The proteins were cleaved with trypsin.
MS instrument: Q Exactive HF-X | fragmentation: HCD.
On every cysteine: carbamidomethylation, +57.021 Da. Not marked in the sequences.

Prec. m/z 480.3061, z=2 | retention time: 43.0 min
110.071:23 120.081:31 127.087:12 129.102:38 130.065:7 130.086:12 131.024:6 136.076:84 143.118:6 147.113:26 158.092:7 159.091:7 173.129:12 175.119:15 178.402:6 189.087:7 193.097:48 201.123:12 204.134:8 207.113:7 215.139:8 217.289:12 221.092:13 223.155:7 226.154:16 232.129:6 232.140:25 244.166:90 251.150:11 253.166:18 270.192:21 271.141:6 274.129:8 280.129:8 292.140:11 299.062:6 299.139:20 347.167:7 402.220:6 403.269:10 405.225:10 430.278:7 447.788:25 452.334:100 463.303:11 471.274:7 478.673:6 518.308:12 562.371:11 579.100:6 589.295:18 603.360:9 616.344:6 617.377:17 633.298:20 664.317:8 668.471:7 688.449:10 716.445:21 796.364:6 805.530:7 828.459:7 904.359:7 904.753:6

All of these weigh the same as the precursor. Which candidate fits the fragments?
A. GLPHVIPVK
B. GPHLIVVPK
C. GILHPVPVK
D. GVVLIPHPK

B (GPHLIVVPK).

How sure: 99%
Fragment annotation: {"147.113": "y1", "244.166": "y2", "668.471": "y6", "805.530": "y7", "403.269": "y7²⁺", "292.140": "b3", "405.225": "b4", "518.308": "b5", "617.377": "b6", "716.445": "b7", "129.102": "y1-H2O", "130.086": "y1-NH3", "226.154": "y2-H2O", "274.129": "b3-H2O", "127.087": "a2", "688.449": "a7", "463.303": "int HLIV", "110.071": "imm. H"}